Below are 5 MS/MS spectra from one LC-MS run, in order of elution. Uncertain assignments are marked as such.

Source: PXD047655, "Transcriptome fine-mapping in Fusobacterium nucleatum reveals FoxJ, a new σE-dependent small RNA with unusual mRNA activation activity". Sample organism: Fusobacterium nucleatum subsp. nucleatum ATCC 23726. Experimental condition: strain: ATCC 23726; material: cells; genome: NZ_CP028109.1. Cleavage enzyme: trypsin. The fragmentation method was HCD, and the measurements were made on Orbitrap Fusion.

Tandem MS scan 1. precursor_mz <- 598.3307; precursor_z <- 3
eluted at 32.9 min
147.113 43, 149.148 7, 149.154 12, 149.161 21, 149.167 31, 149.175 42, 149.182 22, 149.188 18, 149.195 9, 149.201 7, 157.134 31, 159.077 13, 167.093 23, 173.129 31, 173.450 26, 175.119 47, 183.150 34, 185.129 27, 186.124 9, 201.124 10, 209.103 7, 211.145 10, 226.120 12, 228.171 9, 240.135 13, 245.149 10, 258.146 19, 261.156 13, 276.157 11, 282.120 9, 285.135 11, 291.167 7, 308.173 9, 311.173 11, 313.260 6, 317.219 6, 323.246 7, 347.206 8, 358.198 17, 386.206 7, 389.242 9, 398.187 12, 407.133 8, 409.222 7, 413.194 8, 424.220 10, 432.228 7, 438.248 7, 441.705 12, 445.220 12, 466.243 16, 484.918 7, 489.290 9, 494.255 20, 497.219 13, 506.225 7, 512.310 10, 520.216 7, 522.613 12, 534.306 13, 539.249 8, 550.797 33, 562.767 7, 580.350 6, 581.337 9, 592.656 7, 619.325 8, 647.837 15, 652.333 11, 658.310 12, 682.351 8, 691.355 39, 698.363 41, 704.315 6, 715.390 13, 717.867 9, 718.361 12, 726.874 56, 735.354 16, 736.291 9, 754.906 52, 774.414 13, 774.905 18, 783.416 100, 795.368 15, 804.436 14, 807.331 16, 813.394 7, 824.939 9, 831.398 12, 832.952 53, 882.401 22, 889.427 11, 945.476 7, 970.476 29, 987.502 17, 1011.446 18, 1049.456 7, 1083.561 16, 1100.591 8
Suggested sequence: KVIASH(cam)IGTNPETGRR
Match confidence: 0.75
Alternatives: another sequence or form (0.25)
Observed mass: 1791.970 Da
Explained peaks: 175.12 is y1+ | 211.15 is b2-NH3+ | 228.17 is b2+ | 245.15 is y4++ | 313.26 is a3+ | 323.25 is b3-H2O+ | 347.21 is b6++ | 358.20 is y6++ | 386.21 is int(IGTN) | 466.24 is int(IASH(cam)) | 484.92 is y13+++ | 489.29 is y4+ | 494.26 is y9++ | 522.61 is y14+++ | 550.80 is y10++ | 592.66 is precursor-NH3+++ | 647.84 is y11++ | 682.35 is y12-H2O++ | 691.36 is y12++ | 698.36 is y6-NH3+ | 715.39 is y6+ | 717.87 is y13-H2O++ | 718.36 is y13-NH3++ | 726.87 is y13++ | 774.41 is y14-H2O++ | 774.91 is y14-NH3++ | 783.42 is y14++ | 832.95 is y15++ | 970.48 is y9-NH3+ | 987.50 is y9+ | 1083.56 is y10-NH3+ | 1100.59 is y10+

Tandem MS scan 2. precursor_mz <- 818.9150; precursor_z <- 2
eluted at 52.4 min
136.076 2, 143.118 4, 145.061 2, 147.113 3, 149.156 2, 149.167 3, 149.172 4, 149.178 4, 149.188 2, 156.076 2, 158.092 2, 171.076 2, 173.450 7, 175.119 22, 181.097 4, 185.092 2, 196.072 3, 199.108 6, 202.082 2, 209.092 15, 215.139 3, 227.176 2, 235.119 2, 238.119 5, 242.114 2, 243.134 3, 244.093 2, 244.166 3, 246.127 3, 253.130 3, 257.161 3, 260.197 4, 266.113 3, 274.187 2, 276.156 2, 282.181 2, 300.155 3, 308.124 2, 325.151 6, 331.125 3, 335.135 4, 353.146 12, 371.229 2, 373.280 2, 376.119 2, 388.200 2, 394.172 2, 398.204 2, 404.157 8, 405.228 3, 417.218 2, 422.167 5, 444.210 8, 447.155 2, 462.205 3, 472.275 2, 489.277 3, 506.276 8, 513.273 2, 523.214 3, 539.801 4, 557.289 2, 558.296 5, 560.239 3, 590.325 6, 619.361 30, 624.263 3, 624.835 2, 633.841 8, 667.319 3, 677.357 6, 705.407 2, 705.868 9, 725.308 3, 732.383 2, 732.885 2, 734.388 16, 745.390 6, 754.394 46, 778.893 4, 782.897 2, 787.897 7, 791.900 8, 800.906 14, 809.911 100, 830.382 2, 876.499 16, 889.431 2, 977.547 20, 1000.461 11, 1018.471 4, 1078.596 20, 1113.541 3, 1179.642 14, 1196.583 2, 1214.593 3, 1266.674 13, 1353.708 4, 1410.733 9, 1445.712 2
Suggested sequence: EPGSSTTTK(me)DITMVR
Match confidence: 0.90
Molecular formula: C67H117N19O26S
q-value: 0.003
Protein: Outer membrane autotransporter barrel domain protein (HMPREF0397_1639, D5REK4)
Observed mass: 1635.815 Da
Explained peaks: 145.06 is int(GS) | 158.09 is y1-NH3+ | 175.12 is y1+ | 199.11 is a2+ | 209.09 is b2-H2O+ | 215.14 is int(IT) | 242.11 is int(PGS) | 244.17 is int(TK(me)) | 257.16 is y2-NH3+ | 266.11 is b3-H2O+ | 274.19 is y2+ | 353.15 is b4-H2O+ | 371.23 is int(K(me)DI) | 388.20 is y3-NH3+ | 405.23 is y3+ | 472.28 is int(TK(me)DI) | 489.28 is y8++ | 506.28 is y4+ | 539.80 is y9++ | 590.33 is y10++ | 619.36 is y5+ | 624.84 is y11-H2O++ | 633.84 is y11++ | 677.36 is y12++ | 705.87 is y13++ | 734.39 is y6+ | 745.39 is y14-H2O++ | 754.39 is y14++ | 809.91 is precursor-H2O++ | 876.50 is y7+ | 977.55 is y8+ | 1000.46 is b10-H2O+ | 1018.47 is b10+ | 1078.60 is y9+ | 1113.54 is b11-H2O+ | 1179.64 is y10+ | 1214.59 is b12-H2O+ | 1266.67 is y11+ | 1353.71 is y12+ | 1410.73 is y13+

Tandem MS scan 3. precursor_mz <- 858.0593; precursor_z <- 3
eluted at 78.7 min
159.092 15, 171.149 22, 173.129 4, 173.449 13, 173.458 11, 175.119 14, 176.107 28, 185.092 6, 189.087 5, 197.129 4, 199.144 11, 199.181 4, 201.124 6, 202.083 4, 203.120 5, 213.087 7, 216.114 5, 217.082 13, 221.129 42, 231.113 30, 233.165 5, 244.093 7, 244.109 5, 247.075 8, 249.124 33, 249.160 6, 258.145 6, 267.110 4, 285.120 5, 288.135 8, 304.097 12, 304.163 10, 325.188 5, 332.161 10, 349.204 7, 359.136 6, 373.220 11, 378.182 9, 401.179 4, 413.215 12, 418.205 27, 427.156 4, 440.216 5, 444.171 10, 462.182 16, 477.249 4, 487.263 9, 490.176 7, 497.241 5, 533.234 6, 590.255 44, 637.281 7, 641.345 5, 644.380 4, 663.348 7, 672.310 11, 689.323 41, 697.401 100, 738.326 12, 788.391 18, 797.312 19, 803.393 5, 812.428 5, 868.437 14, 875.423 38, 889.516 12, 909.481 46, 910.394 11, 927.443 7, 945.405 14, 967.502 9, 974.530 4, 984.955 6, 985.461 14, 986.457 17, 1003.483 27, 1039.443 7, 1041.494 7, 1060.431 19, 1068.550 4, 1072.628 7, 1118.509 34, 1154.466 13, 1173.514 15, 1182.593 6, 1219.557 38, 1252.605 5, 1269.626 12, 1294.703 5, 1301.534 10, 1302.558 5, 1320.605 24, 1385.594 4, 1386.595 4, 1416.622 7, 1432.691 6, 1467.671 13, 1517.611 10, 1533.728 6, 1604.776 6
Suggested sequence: MDGWIDSGRGAEGGSADPDPLNPTR picked at isotope +1
Match confidence: 0.99
Molecular formula: C106H163N33O40S
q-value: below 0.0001
Protein: Autotransporter domain-containing protein (HMPREF0397_1414, D5RDX9)
Observed mass: 2571.156 Da (M+1 peak)
Explained peaks: 159.09 is imm. W | 175.12 is y1+ | 202.08 is int(GGS) | 244.09 is int(EGG) | 247.08 is b2+ | 304.10 is b3+ | 325.19 is int(PLN) | 349.20 is y6++ | 359.14 is int(DGW) | 373.22 is y3+ | 440.22 is int(DPLN) | 462.18 is a4+ | 487.26 is y4+ | 490.18 is b4+ | 697.40 is y6+ | 812.43 is y7+ | 909.48 is y8+ | 927.44 is y19++ | 984.96 is y20++ | 985.46 is y20++ isotope | 1041.49 is y21++

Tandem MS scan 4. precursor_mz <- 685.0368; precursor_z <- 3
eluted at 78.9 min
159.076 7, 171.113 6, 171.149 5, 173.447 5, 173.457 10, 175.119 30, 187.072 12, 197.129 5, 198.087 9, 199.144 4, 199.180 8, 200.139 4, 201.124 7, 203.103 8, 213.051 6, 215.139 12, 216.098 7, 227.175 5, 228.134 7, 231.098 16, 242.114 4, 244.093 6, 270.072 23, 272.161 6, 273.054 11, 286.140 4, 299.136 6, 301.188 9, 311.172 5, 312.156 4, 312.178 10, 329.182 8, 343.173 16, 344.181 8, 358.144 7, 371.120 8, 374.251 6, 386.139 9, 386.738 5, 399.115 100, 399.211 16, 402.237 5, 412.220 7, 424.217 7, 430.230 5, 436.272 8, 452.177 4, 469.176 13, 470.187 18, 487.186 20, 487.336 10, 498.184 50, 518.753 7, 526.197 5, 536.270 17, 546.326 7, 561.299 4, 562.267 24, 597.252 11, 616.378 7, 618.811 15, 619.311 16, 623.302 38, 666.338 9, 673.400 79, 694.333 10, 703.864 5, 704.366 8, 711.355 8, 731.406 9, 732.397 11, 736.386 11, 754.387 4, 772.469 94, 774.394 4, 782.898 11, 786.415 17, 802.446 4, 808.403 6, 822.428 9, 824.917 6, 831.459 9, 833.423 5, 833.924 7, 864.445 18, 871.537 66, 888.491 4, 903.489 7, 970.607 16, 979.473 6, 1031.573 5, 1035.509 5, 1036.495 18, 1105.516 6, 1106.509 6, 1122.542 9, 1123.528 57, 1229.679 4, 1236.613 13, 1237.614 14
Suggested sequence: RADGFFKPTSIVADGQTLK picked at isotope +2
Match confidence: 0.60
Alternatives: another sequence or form (0.40)
Observed mass: 2052.089 Da (M+2 peak)
Explained peaks: 343.17 is b3+ | 546.33 is y5+ | 666.34 is a6+ | 694.33 is b6+ | 732.40 is y7+ | 822.43 is b7+ | 831.46 is y8+ | 1031.57 is y10+ | 1229.68 is y12+

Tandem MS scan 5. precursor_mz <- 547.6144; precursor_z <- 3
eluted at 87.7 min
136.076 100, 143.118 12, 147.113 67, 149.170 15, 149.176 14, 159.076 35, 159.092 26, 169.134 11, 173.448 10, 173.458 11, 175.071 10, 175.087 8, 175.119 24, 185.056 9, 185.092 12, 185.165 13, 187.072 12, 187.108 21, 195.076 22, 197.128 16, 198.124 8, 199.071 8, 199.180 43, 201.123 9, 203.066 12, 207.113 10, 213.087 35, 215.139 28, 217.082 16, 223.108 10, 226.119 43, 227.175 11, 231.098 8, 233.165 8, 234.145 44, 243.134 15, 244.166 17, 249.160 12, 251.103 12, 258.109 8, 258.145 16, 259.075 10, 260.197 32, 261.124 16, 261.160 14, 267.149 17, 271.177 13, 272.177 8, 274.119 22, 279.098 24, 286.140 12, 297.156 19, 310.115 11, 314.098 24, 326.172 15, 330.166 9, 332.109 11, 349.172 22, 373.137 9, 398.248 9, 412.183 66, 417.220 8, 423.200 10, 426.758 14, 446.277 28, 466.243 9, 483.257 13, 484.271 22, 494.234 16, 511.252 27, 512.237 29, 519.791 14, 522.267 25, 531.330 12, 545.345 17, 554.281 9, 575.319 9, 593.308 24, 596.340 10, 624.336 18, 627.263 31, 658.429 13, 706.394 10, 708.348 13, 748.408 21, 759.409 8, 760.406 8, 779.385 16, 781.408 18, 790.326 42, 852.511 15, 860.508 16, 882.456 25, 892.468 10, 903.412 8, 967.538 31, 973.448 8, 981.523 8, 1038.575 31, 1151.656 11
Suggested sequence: IIPQADVLYDYDSK picked at isotope +1
Match confidence: 0.99
Molecular formula: C75H114N16O25
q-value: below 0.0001
Protein: D-alanine--D-alanine ligase (ddl, Q8RDQ4)
Observed mass: 1639.821 Da (M+1 peak)
Explained peaks: 136.08 is imm. Y | 147.11 is y1+ | 199.18 is a2+ | 227.18 is b2+ | 234.15 is y2+ | 286.14 is int(ADV) | 297.16 is int(PQA) | 349.17 is y3+ | 412.18 is int(PQAD) | 511.25 is int(PQADV) | 512.24 is y4+ | 624.34 is int(PQADVL) | 627.26 is y5+ | 790.33 is y6+ | 903.41 is y7+